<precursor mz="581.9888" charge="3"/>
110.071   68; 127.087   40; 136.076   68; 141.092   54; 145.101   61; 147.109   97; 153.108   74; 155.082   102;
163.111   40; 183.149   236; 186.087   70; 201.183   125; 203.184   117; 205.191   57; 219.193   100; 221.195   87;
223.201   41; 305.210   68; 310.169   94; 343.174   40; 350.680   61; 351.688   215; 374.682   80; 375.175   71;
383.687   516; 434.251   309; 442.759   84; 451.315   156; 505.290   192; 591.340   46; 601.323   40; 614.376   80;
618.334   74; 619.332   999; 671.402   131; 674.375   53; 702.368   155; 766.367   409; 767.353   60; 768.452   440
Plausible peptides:
1) (itraq8)-EANM(ox)PLPGYK(itraq8) [secure, 99%]
Mods: an iTRAQ 8-plex tag on the N-terminus, oxidation on M4 and an iTRAQ 8-plex tag on K10
Elemental formula: C64[13C]14H126N18[15N]2O22S
Calculated mass: 1742.9487 Da
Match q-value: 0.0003
Source protein: Plastin-3 (PLS3, A0A452F6N4)
Organism: Capra hircus
Measured neutral mass: 1742.945 Da
Order not shown by the fragments: P5-L6
Assigned peaks: 127.087 = int(PG-CO); 136.076 = imm. Y; 155.082 = int(PG); 186.087 = int(AN); 305.210 = tag ion; 434.251 = b1; 451.315 = y1; 505.290 = b2; 591.340 = a3; 601.323 = b3-H2O; 614.376 = y2; 619.332 = b3; 671.402 = y3; 702.368 = b4-CH4SO; 766.367 = b4; 768.452 = y4

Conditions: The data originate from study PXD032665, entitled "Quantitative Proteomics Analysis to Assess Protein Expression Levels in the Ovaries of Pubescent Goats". Material from Capra hircus was analysed. The sample: strain: Anhui white goat; material: ovary; itraq mix: prepubertal and pubertal ovaries. The protease used was trypsin. Instrument: Q Exactive HF.